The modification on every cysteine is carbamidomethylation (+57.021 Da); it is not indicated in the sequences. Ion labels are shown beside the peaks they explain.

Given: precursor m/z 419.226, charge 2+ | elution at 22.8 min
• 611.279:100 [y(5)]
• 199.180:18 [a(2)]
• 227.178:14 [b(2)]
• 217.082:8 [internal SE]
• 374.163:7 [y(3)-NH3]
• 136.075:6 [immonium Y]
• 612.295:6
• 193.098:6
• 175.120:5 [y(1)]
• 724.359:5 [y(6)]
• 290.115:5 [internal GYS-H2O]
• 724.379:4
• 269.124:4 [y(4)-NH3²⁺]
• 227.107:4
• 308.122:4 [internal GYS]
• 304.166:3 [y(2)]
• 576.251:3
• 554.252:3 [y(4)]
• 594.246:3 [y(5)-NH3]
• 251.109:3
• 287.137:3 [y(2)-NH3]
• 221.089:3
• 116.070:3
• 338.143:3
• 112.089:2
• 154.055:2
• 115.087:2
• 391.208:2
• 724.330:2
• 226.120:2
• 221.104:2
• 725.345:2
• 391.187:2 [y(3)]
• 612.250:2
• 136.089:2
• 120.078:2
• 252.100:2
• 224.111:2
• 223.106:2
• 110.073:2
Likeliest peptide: LIGYSER (secure)
Modifications: none | Elemental formula: C37H60N10O12 | Matched intensity: 75% | Order taken from the database: none

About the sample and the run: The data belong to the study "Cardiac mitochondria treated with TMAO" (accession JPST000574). The sample comes from Mus musculus. Recorded for this sample: run type: fraction series; material: cardiac mitochondria; extract: SDS-PAGE in-gel tryptic digest. Proteins were proteolysed with trypsin. Tandem mass spectra were obtained on TripleTOF 5600.